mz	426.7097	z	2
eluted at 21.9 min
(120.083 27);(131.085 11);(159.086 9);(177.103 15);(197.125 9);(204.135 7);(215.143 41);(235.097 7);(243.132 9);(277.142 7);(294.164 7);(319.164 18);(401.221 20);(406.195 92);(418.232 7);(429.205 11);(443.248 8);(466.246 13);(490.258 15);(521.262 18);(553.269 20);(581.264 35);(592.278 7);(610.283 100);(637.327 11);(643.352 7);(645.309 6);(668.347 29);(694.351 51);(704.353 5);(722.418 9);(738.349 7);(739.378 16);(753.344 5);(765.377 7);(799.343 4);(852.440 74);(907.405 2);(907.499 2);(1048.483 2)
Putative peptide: IEYQDGK (confidence 0.50); SALDQYR (confidence 0.20)
Different peptides fit this precursor.
Ion assignments (top candidate):
204.135 → y2+
215.143 → a2+
243.132 → b2+
319.164 → y3+
406.195 → b3+
429.205 → y4-H2O+
592.278 → y5-H2O+
610.283 → y5+

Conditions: Digestion protease: trypsin.